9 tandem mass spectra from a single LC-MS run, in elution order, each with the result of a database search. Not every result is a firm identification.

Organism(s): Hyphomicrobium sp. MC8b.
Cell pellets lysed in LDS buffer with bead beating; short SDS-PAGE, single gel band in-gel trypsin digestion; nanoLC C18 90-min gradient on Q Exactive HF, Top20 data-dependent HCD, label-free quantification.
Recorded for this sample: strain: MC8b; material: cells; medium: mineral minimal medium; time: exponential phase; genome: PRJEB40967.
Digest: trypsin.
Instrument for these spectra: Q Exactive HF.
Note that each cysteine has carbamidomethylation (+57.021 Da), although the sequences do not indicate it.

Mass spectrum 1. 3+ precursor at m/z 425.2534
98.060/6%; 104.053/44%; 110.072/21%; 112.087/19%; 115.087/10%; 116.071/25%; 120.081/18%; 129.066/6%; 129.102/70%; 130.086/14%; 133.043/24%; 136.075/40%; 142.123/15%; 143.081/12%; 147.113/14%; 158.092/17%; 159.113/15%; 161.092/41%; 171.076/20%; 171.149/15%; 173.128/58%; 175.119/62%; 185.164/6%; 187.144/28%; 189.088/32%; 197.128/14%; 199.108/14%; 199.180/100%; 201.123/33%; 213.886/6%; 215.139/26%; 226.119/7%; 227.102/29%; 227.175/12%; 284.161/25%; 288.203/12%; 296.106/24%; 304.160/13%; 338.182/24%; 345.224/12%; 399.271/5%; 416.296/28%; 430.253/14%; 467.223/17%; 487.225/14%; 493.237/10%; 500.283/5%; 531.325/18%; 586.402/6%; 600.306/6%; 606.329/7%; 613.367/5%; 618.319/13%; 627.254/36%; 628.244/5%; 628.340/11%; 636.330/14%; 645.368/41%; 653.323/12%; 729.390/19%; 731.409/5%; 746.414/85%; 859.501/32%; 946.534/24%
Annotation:
129.10 y1-H2O
130.09 y1-NH3
147.11 y1
199.18 a2
227.18 b2
399.27 y3-NH3
416.30 y3
430.25 y7(2+)
531.33 y4
628.34 y5-NH3
645.37 y5
729.39 y6-NH3
746.41 y6
859.50 y7
946.53 y8
Match: IITSLTNDR[+14.0157]VK - 85%; alternatively something else - 15%
Mass error: -1.4 ppm
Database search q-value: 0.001
Measured neutral mass: 1272.738 Da

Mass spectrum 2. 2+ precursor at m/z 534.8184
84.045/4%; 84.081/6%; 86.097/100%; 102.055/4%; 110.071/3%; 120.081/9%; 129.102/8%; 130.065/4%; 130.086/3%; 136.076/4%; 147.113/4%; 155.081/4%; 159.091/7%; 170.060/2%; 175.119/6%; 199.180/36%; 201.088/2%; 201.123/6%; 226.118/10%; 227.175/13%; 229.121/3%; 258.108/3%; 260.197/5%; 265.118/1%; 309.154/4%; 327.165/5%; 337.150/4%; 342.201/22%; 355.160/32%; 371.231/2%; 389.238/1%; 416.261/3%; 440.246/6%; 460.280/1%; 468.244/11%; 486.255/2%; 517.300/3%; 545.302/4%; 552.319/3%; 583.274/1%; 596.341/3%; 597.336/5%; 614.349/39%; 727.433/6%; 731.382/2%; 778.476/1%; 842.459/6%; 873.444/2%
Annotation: -
Match: none found
Measured neutral mass: 1067.622 Da

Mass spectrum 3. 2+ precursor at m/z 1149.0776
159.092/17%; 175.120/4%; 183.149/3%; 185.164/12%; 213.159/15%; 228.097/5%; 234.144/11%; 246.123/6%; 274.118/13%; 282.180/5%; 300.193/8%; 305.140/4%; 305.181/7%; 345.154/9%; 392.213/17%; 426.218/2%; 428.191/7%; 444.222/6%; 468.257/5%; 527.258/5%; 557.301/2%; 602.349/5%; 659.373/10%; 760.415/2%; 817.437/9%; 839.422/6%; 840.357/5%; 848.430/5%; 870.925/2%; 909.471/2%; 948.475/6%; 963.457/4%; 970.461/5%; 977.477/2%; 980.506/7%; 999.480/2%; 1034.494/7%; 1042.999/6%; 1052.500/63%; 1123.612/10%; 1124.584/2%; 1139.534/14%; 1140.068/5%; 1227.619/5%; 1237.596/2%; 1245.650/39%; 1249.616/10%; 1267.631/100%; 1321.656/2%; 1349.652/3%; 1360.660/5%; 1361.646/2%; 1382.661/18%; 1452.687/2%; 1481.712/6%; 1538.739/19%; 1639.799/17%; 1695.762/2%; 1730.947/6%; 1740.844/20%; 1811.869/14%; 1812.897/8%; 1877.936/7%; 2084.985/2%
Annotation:
159.09 W immonium
185.16 a2
213.16 b2
234.14 y2
246.12 internal SW-CO
274.12 internal SW
282.18 b3-H2O
300.19 b3
305.18 y3
345.15 internal SWA
392.21 y4
444.22 internal VSWA
468.26 b4-H2O
557.30 b5
602.35 y6
659.37 y7
760.42 y8
817.44 y9
870.93 y18(2+)
948.48 y10
999.48 y20(2+)
1034.49 b10-H2O
1043.00 y21(2+)
1052.50 b10
1140.07 precursor-H2O(2+)
1227.62 y13-H2O
1245.65 y13
1349.65 b13
1382.66 y14
1481.71 y15
1538.74 y16
1639.80 y17
1740.84 y18
1811.87 y19
2084.99 y21
Match: IVSWATTGVDPSIMGTGPISASK + a sodium ion in place of a proton (+21.982 Da) (site open) - 90%
Measured neutral mass: 2296.141 Da

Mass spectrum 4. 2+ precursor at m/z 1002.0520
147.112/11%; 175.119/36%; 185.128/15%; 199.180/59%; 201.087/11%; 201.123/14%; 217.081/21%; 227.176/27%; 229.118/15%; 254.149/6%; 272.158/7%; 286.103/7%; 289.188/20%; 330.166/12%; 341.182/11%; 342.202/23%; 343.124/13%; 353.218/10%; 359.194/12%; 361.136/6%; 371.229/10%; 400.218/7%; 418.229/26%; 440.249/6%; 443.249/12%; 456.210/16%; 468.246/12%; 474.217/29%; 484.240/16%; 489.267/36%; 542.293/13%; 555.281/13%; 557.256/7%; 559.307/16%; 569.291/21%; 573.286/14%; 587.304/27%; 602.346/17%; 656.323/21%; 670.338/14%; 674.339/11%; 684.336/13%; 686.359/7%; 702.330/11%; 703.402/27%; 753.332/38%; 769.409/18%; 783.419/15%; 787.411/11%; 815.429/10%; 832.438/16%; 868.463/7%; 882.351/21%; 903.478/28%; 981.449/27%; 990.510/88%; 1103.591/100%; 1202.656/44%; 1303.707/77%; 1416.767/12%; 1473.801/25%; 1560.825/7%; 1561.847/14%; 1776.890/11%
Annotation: -
Match: unknown
Measured neutral mass: 2002.089 Da

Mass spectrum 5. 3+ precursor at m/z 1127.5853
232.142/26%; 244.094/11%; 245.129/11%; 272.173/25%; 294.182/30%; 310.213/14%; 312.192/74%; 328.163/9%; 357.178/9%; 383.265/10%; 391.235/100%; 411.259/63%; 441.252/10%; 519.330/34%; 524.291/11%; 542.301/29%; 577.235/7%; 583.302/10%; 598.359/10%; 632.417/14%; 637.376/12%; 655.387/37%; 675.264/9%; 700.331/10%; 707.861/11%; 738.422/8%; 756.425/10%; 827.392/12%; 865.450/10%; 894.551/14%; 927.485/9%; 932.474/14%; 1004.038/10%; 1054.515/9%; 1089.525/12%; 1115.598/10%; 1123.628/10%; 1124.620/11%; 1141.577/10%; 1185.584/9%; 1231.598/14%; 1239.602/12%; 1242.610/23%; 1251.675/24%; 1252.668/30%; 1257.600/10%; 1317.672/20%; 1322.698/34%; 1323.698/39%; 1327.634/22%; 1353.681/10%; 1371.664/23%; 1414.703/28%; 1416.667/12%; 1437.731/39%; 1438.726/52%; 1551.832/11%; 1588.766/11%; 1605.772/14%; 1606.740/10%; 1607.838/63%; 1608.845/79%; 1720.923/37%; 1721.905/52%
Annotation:
244.09 internal DQ
245.13 internal PF
294.18 y2
310.21 internal PIV
312.19 b3
357.18 internal DQI
383.27 a4
391.24 y3
411.26 b4
441.25 internal PIVM
519.33 y4
524.29 b5-H2O
542.30 b5
632.42 y5
637.38 b6-H2O
655.39 b6
738.42 b7-H2O
756.43 b7
894.55 y7
927.49 b9
1115.60 b11
1123.63 y9
1251.68 y11
1252.67 y11 13C
1322.70 y12
1323.70 y12 13C
1353.68 y26-NH3(2+)
1416.67 b14
1437.73 y13
1438.73 y13 13C
1607.84 y15
1608.85 y15 13C
1720.92 y16
Match: TPIVMLTGNTSDADQILGLDAGANDYVLKPFK via the M+3 peak - 95%
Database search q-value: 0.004
Measured neutral mass: 3379.734 Da (M+3 peak)

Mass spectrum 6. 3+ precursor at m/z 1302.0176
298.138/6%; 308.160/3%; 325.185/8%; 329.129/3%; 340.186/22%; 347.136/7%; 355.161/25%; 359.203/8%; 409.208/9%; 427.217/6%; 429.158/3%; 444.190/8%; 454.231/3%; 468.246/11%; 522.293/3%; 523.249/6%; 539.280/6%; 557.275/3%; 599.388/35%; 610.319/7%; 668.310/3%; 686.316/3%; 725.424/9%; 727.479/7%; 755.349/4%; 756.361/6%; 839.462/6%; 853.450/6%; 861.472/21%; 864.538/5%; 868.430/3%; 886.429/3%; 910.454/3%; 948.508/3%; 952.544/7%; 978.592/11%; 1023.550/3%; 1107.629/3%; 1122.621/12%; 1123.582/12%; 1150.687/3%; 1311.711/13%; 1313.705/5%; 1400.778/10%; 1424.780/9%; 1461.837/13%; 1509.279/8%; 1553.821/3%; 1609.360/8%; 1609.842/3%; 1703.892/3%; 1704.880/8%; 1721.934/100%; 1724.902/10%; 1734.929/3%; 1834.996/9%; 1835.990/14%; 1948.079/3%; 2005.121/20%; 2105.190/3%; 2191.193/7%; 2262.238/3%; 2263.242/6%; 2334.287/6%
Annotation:
359.20 y3
725.42 y7
839.46 y8
910.45 b9
952.54 y9
1023.55 b10
1122.62 b11
1150.69 y11
1461.84 y14
1704.88 y32(2+)
1724.90 y33-NH3(2+)
1734.93 y17
Match: HGNKGVVSMIVPSEDMPFLEDGTPVDVVLNPLGVPSR via the M+2 peak - 90%
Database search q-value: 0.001
Measured neutral mass: 3903.031 Da (M+2 peak)

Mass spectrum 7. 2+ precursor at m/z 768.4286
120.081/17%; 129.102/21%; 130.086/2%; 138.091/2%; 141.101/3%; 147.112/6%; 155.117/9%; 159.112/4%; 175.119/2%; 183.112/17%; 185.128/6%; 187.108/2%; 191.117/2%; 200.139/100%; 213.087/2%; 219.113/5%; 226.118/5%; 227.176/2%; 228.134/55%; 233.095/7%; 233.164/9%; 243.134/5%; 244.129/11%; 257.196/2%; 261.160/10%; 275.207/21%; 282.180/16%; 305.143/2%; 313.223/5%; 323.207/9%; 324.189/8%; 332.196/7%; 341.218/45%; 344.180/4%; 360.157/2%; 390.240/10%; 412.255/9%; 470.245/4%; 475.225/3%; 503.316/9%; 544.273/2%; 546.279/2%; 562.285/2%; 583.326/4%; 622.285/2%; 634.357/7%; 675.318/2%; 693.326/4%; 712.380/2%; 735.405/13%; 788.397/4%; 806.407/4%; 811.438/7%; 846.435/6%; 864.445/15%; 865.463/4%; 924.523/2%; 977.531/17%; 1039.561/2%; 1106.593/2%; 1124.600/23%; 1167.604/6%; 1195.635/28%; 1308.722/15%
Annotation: -
Match: not identified
Measured neutral mass: 1534.843 Da

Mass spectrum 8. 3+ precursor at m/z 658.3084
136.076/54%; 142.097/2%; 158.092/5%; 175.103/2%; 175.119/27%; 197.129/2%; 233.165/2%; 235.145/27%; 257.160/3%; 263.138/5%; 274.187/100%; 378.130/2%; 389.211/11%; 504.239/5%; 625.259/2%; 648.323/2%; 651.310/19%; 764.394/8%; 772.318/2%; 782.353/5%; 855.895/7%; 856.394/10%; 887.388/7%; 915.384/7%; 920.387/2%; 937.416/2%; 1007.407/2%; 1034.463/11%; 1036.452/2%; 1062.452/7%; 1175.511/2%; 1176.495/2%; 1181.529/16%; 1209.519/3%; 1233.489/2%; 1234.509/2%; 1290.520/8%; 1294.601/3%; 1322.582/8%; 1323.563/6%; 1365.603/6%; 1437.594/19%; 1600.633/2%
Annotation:
136.08 Y immonium
158.09 y1-NH3
175.12 y1
235.15 a2
257.16 y2-NH3
263.14 b2
274.19 y2
378.13 internal FDD
389.21 y3
504.24 y4
651.31 y5
764.39 y6
782.35 y13(2+)
855.90 y14(2+)
856.39 y14(2+) 13C
887.39 a8
915.38 b8
937.42 y15(2+)
1034.46 a9
1062.45 b9
1181.53 a10
1209.52 b10
Match: VYFGPEAEFFIFDDVR, carrying a sodium ion in place of a proton (+21.982 Da) at an undetermined site - 90%
Measured neutral mass: 1971.903 Da

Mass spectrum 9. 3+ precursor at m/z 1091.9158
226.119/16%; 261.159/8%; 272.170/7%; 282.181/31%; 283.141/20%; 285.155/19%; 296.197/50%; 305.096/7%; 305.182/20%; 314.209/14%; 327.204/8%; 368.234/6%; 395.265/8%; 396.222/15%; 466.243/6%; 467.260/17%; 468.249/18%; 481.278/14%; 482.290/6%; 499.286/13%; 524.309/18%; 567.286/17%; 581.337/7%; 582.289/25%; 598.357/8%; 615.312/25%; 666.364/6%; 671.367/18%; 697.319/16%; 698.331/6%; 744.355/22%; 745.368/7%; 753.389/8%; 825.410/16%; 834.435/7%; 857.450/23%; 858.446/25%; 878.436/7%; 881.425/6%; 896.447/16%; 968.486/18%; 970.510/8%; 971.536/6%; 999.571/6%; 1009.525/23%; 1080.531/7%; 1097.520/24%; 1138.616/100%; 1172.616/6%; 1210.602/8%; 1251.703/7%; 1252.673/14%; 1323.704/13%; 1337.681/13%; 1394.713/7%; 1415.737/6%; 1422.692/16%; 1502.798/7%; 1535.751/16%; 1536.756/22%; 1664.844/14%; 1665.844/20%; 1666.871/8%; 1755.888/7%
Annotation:
226.12 internal APG
282.18 internal IPA
283.14 internal NAP
285.16 internal VNA
296.20 b3-H2O
305.18 y3
314.21 b3
327.20 internal IVN
395.27 b4-H2O
396.22 internal PGAGI
467.26 internal PGAGIA
468.25 y4
524.31 internal PAIIE
581.34 b6-NH3
598.36 b6
615.31 y5
744.36 y6
857.45 y7
858.45 y7 13C
970.51 y8
1138.62 y10
1251.70 y11
1664.84 y14
1665.84 y14 13C
Match: VTIVNAPGAGIADDKAIYSYIPAIIEFYTGK via the M+3 peak - 90%
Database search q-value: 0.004
Measured neutral mass: 3272.726 Da (M+3 peak)